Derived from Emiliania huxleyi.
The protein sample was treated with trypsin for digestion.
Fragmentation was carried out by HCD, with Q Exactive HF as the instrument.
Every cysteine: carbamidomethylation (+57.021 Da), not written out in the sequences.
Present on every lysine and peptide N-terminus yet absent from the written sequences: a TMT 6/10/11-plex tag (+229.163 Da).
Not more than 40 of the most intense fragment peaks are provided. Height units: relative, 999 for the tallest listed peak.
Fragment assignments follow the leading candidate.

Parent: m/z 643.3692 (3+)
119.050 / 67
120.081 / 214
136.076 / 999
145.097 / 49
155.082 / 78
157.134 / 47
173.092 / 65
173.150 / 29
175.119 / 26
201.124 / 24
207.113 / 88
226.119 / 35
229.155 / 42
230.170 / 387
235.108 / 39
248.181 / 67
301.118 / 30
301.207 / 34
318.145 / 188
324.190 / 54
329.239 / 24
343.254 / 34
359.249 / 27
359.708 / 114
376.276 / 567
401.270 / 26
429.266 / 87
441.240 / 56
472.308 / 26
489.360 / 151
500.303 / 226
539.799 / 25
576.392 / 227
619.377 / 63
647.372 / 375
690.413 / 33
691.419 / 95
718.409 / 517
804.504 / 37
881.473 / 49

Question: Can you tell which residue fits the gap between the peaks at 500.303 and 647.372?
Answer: The separation is 147.069, consistent with phenylalanine (F) at residue mass 147.068.

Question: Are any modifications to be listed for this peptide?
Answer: The answer is no.

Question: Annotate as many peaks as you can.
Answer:
- 136.076: immonium Y
- 376.276: y1
- 718.409: b6
- 230.170: intact tag
- 647.372: b5
- 576.392: y3
- 500.303: b4
- 120.081: immonium F
- 489.360: y2
- 691.419: y4
- 207.113: internal AY-CO
- 429.266: b3
- 155.082: internal AT-H2O
- 173.092: internal AT
- 619.377: a5
- 881.473: b7
- 145.097: internal AT-CO
- 235.108: internal AY
- 804.504: y5
- 301.207: b1
- 690.413: a6
- 359.249: y1-NH3
- 401.270: a3
- 472.308: a4
- 201.124: internal SL

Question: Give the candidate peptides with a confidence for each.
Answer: AGAAFAYATALDSLK - confident, 99%

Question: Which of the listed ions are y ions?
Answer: y1, y2, y3, y4 and y5.

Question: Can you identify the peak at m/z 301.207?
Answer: That's b1 at m/z 301.207, in other words the first residue (A), charge 1+.

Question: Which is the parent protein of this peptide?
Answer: SPX domain-containing protein (EMIHUDRAFT_466430, R1E0L4), residues 781 to 795 (shared; other genes: 1).